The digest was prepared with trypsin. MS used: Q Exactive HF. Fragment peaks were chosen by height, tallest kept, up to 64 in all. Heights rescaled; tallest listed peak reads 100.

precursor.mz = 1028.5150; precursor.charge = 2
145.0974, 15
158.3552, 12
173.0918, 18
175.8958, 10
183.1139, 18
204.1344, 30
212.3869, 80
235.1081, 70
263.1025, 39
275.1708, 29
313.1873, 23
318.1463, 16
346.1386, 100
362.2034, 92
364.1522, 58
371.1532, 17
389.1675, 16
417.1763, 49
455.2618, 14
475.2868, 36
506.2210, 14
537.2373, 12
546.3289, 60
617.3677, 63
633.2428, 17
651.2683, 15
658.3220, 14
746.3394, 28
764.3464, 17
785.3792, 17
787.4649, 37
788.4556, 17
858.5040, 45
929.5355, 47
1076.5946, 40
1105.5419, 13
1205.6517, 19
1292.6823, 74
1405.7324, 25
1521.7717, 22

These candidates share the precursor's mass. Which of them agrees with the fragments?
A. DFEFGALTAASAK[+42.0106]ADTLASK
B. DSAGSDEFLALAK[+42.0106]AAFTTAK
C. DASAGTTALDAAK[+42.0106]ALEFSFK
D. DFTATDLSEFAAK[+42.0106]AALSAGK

DFTATDLSEFAAK[+42.0106]AALSAGK, candidate D.

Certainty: confident
Peak labels: {"145.0974": "internal TA-CO", "173.0918": "internal TA", "204.1344": "y2", "235.1081": "a2", "263.1025": "b2", "275.1708": "y3", "313.1873": "internal AAK[+42.0106]", "346.1386": "b3-H2O", "362.2034": "y4", "364.1522": "b3", "389.1675": "internal TATD", "417.1763": "b4-H2O", "475.2868": "y5", "546.3289": "y6", "617.3677": "y7", "651.2683": "b6", "746.3394": "b7-H2O", "764.3464": "b7", "787.4649": "y8", "858.5040": "y9", "929.5355": "y10", "1205.6517": "y12", "1292.6823": "y13"}